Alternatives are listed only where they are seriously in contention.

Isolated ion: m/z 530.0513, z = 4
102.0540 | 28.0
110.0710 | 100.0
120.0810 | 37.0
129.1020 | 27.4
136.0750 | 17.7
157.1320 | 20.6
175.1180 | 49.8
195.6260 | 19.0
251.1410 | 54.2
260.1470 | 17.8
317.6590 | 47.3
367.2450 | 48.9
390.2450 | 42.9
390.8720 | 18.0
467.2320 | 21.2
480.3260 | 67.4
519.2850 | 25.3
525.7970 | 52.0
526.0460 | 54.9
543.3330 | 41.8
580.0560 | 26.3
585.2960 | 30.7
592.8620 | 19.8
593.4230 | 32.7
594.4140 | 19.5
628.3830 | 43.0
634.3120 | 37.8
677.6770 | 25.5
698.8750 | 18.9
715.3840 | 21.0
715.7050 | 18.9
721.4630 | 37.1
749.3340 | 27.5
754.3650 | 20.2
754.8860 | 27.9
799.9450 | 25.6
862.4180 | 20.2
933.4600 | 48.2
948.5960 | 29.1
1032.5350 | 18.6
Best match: RPLILQLNHVALDDESKR, probability 0.99
Modified residues: none
Monoisotopic mass: 2116.1753 Da
Precursor mass error: +0.4 ppm
Intensity explained: 77%
Observed mass: 2116.176 Da
Order not shown by the fragments: R1-L3, L5-Q6, L7-N8, S16-K17
Fragment ions: [(102.05, "imm(E)"), (110.07, "imm(H)"), (175.12, "y1"), (195.63, "y3^2"), (251.14, "y4-H2O^2"), (260.15, "y4^2"), (317.66, "y5^2"), (367.25, "b3"), (390.25, "y3"), (467.23, "y8^2"), (480.33, "b4"), (519.29, "y4"), (525.80, "parent-NH3^4"), (526.05, "parent-NH3^4 isotope"), (543.33, "b9^2"), (585.30, "y10^2"), (592.86, "b10^2"), (628.38, "b11^2"), (634.31, "y5"), (721.46, "b6"), (749.33, "y6"), (754.37, "y13-NH3^2"), (799.95, "b14^2"), (862.42, "y7"), (933.46, "y8"), (948.60, "b8"), (1032.54, "y9")]

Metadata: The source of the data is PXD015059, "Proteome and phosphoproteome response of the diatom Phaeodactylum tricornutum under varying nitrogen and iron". Sample details: organism: Phaeodactylum tricornutum; material: cells. Digested with trypsin. Data were collected on LTQ Orbitrap Velos.